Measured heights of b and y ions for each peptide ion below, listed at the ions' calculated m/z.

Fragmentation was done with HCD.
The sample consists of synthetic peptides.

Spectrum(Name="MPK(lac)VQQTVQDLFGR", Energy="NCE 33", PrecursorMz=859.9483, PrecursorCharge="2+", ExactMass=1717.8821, data={175.12: (0.094, "y1"), 229.10: (0.045, "b2"), 232.14: (0.116, "y2"), 379.21: (0.134, "y3"), 429.22: (1.000, "b3"), 492.29: (0.260, "y4"), 528.29: (0.259, "b4"), 607.32: (0.101, "y5"), 656.34: (0.082, "b5"), 735.38: (0.197, "y6"), 784.40: (0.032, "b6"), 794.43: (0.343, "y13²⁺"), 834.45: (0.215, "y7"), 885.45: (0.031, "b7"), 935.49: (0.372, "y8"), 1063.55: (0.381, "y9"), 1191.61: (0.828, "y10"), 1227.60: (0.016, "b10"), 1290.68: (0.671, "y11"), 1490.80: (0.245, "y12"), 1587.85: (0.036, "y13")})

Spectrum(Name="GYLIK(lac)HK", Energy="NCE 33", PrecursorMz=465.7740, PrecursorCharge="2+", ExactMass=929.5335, data={147.11: (0.306, "y1"), 221.09: (0.550, "b2"), 284.17: (1.000, "y2"), 299.19: (0.043, "y4²⁺"), 334.18: (0.193, "b3"), 355.73: (0.206, "y5²⁺"), 437.26: (0.089, "y6²⁺"), 484.29: (0.773, "y3"), 597.37: (0.709, "y4"), 710.46: (0.658, "y5")})

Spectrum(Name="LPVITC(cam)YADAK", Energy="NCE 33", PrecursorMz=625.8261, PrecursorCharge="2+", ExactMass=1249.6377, data={147.11: (0.133, "y1"), 211.14: (0.388, "b2"), 218.15: (0.320, "y2"), 310.21: (0.375, "b3"), 333.18: (0.131, "y3"), 404.21: (0.135, "y4"), 414.68: (0.006, "y7²⁺"), 423.30: (0.048, "b4"), 471.22: (0.007, "y8²⁺"), 520.76: (0.008, "y9²⁺"), 524.34: (0.014, "b5"), 567.28: (0.145, "y5"), 569.28: (0.258, "y10²⁺"), 684.37: (0.008, "b6"), 727.31: (0.218, "y6"), 828.36: (0.828, "y7"), 847.44: (0.012, "b7"), 941.44: (1.000, "y8"), 1033.50: (0.038, "b9"), 1040.51: (0.502, "y9"), 1137.56: (0.157, "y10")})

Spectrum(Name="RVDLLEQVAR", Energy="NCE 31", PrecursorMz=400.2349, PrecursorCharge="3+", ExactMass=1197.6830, data={175.12: (0.370, "y1"), 237.15: (0.022, "y4²⁺"), 242.65: (0.005, "b4²⁺"), 246.16: (0.323, "y2"), 256.18: (0.022, "b2"), 301.67: (0.001, "y5²⁺"), 345.22: (0.318, "y3"), 358.21: (0.019, "y6²⁺"), 363.71: (0.021, "b6²⁺"), 371.20: (0.524, "b3"), 427.74: (0.005, "b7²⁺"), 473.28: (0.503, "y4"), 477.27: (0.004, "b8²⁺"), 484.29: (1.000, "b4"), 597.37: (0.530, "b5"), 602.33: (0.423, "y5"), 715.41: (0.021, "y6"), 726.41: (0.232, "b6"), 854.47: (0.068, "b7"), 953.54: (0.001, "b8")})

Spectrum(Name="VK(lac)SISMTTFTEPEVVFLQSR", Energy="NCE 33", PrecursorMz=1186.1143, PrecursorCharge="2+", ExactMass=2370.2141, data={175.12: (0.283, "y1"), 262.15: (0.079, "y2"), 300.19: (0.444, "b2"), 387.22: (0.335, "b3"), 390.21: (0.077, "y3"), 503.29: (0.048, "y4"), 650.36: (0.142, "y5"), 749.43: (0.056, "y6"), 848.50: (0.088, "y7"), 1074.59: (1.000, "y9"), 1203.64: (0.268, "y10"), 1304.68: (0.494, "y11"), 1394.69: (0.048, "b12"), 1451.75: (0.335, "y12"), 1552.80: (0.309, "y13"), 1653.85: (0.291, "y14"), 1784.89: (0.155, "y15"), 1871.92: (0.162, "y16")})

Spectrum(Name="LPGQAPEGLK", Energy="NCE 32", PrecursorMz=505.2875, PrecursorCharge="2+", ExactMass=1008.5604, data={147.11: (0.339, "y1"), 211.14: (0.126, "b2"), 260.20: (0.034, "y2"), 268.17: (0.019, "b3"), 317.22: (0.080, "y3"), 448.75: (1.000, "y9²⁺"), 467.26: (0.011, "b5"), 543.31: (0.114, "y5"), 564.31: (0.009, "b6"), 614.35: (0.089, "y6"), 742.41: (0.068, "y7"), 750.38: (0.030, "b8"), 799.43: (0.243, "y8"), 896.48: (0.103, "y9")})

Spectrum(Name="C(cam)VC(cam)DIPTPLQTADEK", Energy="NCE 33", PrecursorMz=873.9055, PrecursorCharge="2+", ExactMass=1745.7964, data={147.11: (0.802, "y1"), 260.11: (0.914, "b2"), 276.16: (0.174, "y2"), 420.14: (0.204, "b3"), 535.16: (0.745, "b4"), 563.27: (0.258, "y5"), 691.33: (0.153, "y6"), 901.46: (0.835, "y8"), 1099.56: (1.000, "y10")})

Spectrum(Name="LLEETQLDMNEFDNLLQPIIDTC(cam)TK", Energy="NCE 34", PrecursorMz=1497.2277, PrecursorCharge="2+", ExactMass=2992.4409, data={147.11: (0.017, "y1"), 227.18: (0.081, "b2"), 248.16: (0.081, "y2"), 356.22: (0.062, "b3"), 408.19: (0.153, "y3"), 485.26: (0.036, "b4"), 509.24: (0.250, "y4"), 586.31: (0.021, "b5"), 624.27: (0.287, "y5"), 714.37: (0.063, "b6"), 737.35: (0.222, "y6"), 827.45: (0.039, "b7"), 850.43: (0.023, "y7"), 942.48: (0.042, "b8"), 947.49: (1.000, "y8"), 1075.55: (0.078, "y9"), 1188.63: (0.072, "y10"), 1301.71: (0.032, "y11"), 1415.76: (0.044, "y12"), 1677.85: (0.034, "y14")})

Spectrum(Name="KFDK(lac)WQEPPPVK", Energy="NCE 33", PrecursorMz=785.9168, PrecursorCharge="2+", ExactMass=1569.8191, data={147.11: (0.221, "y1"), 246.18: (0.033, "y2"), 276.17: (0.046, "b2"), 343.23: (0.268, "y3"), 391.20: (0.091, "b3"), 440.29: (0.488, "y4"), 453.23: (0.021, "b6²⁺"), 517.75: (0.085, "b7²⁺"), 537.34: (1.000, "y5"), 566.28: (0.102, "b8²⁺"), 591.31: (0.080, "b4"), 614.80: (0.069, "b9²⁺"), 666.38: (0.039, "y6"), 777.39: (0.174, "b5"), 794.44: (0.104, "y7"), 905.45: (0.096, "b6"), 980.52: (0.163, "y8"), 1034.49: (0.409, "b7"), 1131.55: (0.094, "b8"), 1180.64: (0.110, "y9"), 1228.60: (0.096, "b9"), 1295.66: (0.178, "y10"), 1424.72: (0.029, "b11"), 1442.73: (0.104, "y11")})

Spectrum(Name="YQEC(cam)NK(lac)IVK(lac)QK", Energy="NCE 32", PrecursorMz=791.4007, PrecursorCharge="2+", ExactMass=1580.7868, data={147.11: (0.601, "y1"), 275.17: (0.287, "y2"), 292.13: (1.000, "b2"), 421.17: (0.135, "b3"), 444.28: (0.028, "y6²⁺"), 475.29: (0.988, "y3"), 574.36: (0.637, "y4"), 687.44: (0.271, "y5"), 709.87: (0.029, "y10²⁺"), 887.56: (0.106, "y6"), 1001.60: (0.073, "y7")})